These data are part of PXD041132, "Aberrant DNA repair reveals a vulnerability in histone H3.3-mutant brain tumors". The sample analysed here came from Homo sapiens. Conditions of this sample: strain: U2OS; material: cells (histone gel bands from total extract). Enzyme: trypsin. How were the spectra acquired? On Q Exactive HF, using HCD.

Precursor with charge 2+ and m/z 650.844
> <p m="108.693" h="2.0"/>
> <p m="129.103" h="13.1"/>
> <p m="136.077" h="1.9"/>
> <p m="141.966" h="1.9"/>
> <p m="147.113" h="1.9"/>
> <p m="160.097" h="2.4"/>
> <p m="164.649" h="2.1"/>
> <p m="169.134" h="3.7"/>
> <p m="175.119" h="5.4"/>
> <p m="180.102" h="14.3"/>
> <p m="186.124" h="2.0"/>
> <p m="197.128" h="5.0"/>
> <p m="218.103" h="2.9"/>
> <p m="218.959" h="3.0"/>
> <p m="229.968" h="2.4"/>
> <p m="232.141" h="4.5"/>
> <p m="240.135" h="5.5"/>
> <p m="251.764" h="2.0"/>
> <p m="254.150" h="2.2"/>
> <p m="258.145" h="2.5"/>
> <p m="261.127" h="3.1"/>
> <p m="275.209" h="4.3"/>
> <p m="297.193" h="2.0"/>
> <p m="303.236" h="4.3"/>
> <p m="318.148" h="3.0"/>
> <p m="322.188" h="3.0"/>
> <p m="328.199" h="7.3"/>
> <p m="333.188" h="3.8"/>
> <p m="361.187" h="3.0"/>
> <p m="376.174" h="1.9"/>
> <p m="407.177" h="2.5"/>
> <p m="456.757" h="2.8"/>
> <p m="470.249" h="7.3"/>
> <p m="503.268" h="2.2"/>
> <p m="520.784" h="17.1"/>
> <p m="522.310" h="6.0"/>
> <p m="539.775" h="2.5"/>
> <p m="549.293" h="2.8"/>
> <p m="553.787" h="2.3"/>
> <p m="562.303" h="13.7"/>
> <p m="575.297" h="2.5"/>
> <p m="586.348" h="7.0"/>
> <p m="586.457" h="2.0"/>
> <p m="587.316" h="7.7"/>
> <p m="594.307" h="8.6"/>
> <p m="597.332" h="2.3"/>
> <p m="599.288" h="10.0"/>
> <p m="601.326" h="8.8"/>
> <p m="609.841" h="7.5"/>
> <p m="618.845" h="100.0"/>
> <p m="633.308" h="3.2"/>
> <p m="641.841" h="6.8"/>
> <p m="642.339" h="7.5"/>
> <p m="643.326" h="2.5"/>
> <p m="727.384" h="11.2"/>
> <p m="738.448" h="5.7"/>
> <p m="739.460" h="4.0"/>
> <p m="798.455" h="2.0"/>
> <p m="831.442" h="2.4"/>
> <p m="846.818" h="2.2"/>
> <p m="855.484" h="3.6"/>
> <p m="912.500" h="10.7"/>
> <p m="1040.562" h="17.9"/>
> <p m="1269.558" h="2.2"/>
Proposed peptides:
#1 LM[+15.9949]GAGKKEHTGR - 99%
Modified residues: oxidation on M2 | Calculated mass: 1299.6718 Da | Explained intensity: 60% | Backbone bonds with an ion: 11 of 11 | Measured neutral mass: 1299.673 Da
Peak identities: y1 at 175.119; y2 at 232.141; y3 at 333.188; y4 at 470.249; y5 at 599.288; y6 at 727.384; y7 at 855.484; y8 at 912.500; y8(2+) at 456.757; y10 at 1040.562; y10(2+) at 520.784; y11(2+) at 594.307; b2 at 261.127; b3 at 318.148; b8 at 831.442; y11-CH4SO(2+) at 562.303; b2-CH4SO at 197.128; b3-CH4SO at 254.150; parent-CH4SO(2+) at 618.845; parent-H2O(2+) at 641.841; parent-NH3(2+) at 642.339